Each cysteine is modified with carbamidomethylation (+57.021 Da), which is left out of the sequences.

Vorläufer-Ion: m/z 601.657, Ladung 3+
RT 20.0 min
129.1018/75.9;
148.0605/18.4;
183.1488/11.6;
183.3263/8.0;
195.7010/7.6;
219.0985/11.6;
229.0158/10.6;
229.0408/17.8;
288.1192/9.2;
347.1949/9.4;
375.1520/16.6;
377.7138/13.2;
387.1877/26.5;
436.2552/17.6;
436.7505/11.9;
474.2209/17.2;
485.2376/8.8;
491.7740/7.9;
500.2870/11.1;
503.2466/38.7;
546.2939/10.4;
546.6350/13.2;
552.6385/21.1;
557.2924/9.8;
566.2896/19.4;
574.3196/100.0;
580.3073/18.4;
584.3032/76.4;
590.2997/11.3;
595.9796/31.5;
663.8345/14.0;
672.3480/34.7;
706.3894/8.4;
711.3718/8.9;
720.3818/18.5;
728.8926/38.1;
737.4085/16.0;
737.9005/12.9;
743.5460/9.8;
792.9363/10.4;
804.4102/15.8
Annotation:
ion	m/z
y1	148.0605
y2	219.0985
y3	347.1949
b6-H2O^2+	377.7138
b7^2+	436.2552
b8-NH3^2+	491.7740
b8^2+	500.2870
p-NH3^3+	595.9796
b11-NH3^2+	663.8345
b11^2+	672.3480
b12-NH3^2+	720.3818
b12^2+	728.8926
b13^2+	792.9363
y7	804.4102
Sequence: KRETKEVQTNELKAE
Probability: 0.90
Chemical formula: C75H131N23O28 | Monoisotopic mass: 1801.9534 Da | Explained intensity: 30% | Bond coverage: 6 of 14 | Protein: Band 4.1-like protein 2 (EPB41L2, O43491) | Position in protein: 191-205 | Protein's organism: Homo sapiens | Residues whose order the peaks leave open: K1-V7, T9-E11

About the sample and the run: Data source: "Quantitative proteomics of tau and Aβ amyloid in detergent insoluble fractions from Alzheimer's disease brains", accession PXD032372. Sample from Homo sapiens. Sample details: material: frontal cortex; clinical group: Alzheimer's disease. Digestion of the proteins employed Lys-N. Fragment spectra were generated by HCD and measured on Orbitrap Eclipse.